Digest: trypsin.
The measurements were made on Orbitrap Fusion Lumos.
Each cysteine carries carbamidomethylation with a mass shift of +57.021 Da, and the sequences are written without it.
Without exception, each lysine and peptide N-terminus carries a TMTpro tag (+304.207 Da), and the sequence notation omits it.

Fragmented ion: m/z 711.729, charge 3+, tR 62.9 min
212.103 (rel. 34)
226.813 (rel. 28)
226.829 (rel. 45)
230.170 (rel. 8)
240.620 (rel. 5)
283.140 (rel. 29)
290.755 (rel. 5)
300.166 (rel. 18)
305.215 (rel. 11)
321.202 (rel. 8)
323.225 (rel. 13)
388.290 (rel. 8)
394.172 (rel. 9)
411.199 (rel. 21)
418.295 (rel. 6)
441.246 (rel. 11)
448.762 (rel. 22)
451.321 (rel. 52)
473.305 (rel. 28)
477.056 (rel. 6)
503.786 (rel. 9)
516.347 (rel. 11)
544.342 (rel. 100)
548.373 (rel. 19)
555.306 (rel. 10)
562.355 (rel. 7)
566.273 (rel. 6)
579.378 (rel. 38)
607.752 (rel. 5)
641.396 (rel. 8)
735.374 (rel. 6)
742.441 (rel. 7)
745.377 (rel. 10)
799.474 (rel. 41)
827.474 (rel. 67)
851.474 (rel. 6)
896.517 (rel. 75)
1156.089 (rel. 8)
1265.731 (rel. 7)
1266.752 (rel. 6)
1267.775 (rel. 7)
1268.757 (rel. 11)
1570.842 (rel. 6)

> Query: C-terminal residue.
It is lysine (K).

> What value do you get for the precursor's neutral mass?
2132.165 Da = 3 × (m/z − 1.00728).

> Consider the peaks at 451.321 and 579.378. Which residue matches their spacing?
The observed gap, 128.057, agrees with the residue mass of glutamine (Q), 128.059.

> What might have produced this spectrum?
PAAPWPNAQPGYQK 99%

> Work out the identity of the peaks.
212.10,internal PN
283.14,internal PNA
305.22,whole tag
411.20,internal PNAQ
448.76,y5++
451.32,y1
473.31,b2
516.35,a3
544.34,b3
562.36,y2-NH3
566.27,internal PWPNA
579.38,y2
641.40,b4
742.44,y3
799.47,a5
827.47,b5
896.52,y5

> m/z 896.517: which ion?
The peak at m/z 896.517 belongs to y5, i.e. the last 5 residues (PGYQK), charge 1+.